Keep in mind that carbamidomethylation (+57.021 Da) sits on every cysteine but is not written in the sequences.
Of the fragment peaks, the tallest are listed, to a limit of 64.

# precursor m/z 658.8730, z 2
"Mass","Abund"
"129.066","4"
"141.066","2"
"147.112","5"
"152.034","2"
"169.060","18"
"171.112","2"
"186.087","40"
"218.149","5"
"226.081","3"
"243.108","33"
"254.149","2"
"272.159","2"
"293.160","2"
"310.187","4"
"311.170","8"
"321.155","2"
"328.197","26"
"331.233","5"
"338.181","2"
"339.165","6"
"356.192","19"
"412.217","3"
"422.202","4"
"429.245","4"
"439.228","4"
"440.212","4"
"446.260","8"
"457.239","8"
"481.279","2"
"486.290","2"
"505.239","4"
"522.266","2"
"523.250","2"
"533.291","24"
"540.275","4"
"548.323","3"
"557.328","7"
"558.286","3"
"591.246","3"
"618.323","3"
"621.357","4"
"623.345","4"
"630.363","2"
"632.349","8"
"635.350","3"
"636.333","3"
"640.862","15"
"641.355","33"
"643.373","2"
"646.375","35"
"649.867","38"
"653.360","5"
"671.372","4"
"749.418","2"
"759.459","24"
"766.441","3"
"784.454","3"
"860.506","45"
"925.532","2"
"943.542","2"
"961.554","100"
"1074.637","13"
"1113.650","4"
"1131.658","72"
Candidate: GQGLTTLLSDLAK
Posterior probability: 99%
Other possibilities: none
PTMs: none
Monoisotopic mass: 1315.7347 Da
Error: -2.5 ppm
Bonds covered: 12 of 12
Stretches of unproven order: none
Assignments: 147.112 y1, 169.060 b2-17, 171.112 int. GL, 186.087 b2, 218.149 y2, 226.081 b3-17, 243.108 b3, 254.149 int. GLT-18, 272.159 int. GLT, 328.197 a4, 331.233 y3, 338.181 b4-18, 339.165 b4-17, 356.192 b4, 429.245 a5, 439.228 b5-18, 440.212 b5-17, 446.260 y4, 457.239 b5, 481.279 y9(2+), 533.291 y5, 540.275 b6-18, 557.328 y11-18(2+), 558.286 b6, 621.357 y12-18(2+), 630.363 y12(2+), 643.373 a7, 646.375 y6, 649.867 precursor-18(2+), 653.360 b7-18, 671.372 b7, 759.459 y7, 766.441 b8-18, 784.454 b8, 860.506 y8, 943.542 y9-18, 961.554 y9, 1074.637 y10, 1113.650 y11-18, 1131.658 y11

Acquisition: Sample conditions: run type: standard. Fragmentation: HCD. Material: synthetic peptides.